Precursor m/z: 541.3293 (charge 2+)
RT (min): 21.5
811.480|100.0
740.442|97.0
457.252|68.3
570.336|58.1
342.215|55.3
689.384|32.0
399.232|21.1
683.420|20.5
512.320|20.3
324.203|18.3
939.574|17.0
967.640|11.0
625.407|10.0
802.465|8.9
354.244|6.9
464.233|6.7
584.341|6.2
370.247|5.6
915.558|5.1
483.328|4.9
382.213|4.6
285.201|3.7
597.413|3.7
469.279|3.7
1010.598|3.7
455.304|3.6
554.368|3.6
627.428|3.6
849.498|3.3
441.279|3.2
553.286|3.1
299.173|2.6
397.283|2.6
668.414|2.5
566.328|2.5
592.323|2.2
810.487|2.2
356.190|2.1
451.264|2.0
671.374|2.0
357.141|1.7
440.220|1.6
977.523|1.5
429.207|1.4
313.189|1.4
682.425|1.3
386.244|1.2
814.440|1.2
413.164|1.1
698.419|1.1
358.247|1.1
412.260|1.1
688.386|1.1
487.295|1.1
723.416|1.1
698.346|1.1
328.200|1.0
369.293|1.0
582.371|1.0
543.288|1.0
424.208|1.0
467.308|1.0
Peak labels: 457.252: y4; 570.336: y5 +L; 683.420: y6 +L; 740.442: y7 +G; 811.480: y8 +A; 939.574: y9 +K; 342.215: b4; 399.232: b5 +G; 512.320: b6 +L; 625.407: b7 +L; 682.425: b8 +G; 810.487: b9 +Q; 723.416: y7-NH3; 324.203: b4-H2O; 382.213: b5-NH3; 597.413: a7; 299.173: internal LGQ; 328.200: internal AKAG; 370.247: internal KAGL
Potential peptides: {"AAKAGLLGQPR": "99%"}
Modifications: none | Calculated monoisotopic mass: 1080.6404 Da | Precursor mass error: +3.4 ppm | Matched intensity: 77% | Protein match: Mitochondrial import inner membrane translocase subunit (Cadr_000006031, A0A5N4E156) | Residues: 79-89 | Species: Camelus dromedarius | Measured neutral mass: 1080.644 Da | Stretches of unproven order: P10-R11

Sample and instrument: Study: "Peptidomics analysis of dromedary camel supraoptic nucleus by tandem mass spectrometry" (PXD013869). Organism: Camelus dromedarius. Sample details: run type: fraction series; material: supraoptic nucleus; setting: winter; extract: aqueous 2,5-dihydroxybenzoic acid extract, C18 HPLC fraction. The peptides under study were measured in the absence of a protease digestion step. The mass spectrometer was impact HD.